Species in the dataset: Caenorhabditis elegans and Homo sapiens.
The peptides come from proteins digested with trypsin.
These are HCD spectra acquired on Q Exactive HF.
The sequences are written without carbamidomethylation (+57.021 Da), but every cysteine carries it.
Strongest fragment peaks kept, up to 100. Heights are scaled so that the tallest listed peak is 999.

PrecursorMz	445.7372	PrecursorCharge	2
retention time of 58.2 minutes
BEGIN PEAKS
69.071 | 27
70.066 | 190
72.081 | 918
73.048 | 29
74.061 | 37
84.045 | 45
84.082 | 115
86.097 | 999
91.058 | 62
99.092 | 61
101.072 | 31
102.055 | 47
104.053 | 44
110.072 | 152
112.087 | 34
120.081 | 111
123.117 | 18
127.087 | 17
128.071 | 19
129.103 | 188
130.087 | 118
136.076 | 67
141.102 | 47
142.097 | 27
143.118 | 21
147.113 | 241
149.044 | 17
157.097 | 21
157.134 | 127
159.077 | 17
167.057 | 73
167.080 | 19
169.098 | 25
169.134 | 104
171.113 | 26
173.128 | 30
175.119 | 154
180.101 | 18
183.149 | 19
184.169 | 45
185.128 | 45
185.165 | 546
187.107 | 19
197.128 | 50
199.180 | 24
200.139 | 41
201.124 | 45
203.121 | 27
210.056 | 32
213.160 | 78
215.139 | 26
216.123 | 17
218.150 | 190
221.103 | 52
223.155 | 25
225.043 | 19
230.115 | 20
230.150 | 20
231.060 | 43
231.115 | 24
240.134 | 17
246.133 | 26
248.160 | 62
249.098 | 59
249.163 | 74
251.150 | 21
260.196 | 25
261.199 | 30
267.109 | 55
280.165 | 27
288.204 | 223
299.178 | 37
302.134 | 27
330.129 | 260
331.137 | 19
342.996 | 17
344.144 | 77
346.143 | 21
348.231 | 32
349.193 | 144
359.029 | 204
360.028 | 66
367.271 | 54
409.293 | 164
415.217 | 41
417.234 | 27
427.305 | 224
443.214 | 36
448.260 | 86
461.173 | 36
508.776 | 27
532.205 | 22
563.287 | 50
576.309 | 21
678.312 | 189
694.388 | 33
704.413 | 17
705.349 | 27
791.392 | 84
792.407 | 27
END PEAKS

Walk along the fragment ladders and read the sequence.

The precursor's neutral mass is 889.460 Da, given m/z 445.7372 and charge 2+.

Series: y; read from: C-terminus; start: water plus a proton (19.018):
y1 147.113: +128.095 = K
y2 218.150: +71.037 = A
y3 349.193: +131.043 = M
y4 448.260: +99.067 = V
y5 563.287: +115.027 = D
y6 678.312: +115.025 = D
y7 791.392: +113.080 = L/I
Step from the last y ion to MH+: 99.08 = V

b series | from N-terminus | start H+ (1.007):
b2 213.160: +212.153 = perhaps L/I + V (order unknown)
b4 443.214: +230.054 = perhaps D + D

The sequence assigned to this spectrum is VLDDVMAK, and its computed mass is 889.458 Da. Telling L from I takes more than these masses.

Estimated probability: 99%
Annotation:
ion	m/z
imm L/I	86.097
imm V	72.081
a_2	185.165
internal DDV	330.129
y_1	147.113
y_2	218.150
y_6	678.312
y_1-H2O	129.103
y_3	349.193
y_1-NH3	130.087
imm K-NH3	84.082
y_4	448.260
y_7	791.392
b_2	213.160
internal LDD	344.144
y_5	563.287
y_2-NH3	201.124
imm M	104.053
internal DD	231.060
a_4	415.217
y_2-H2O	200.139
b_4	443.214
internal DDVM	461.173
internal VM-CO	203.121
internal VM	231.115
internal DVM	346.143
y_4-NH3(2+)	216.123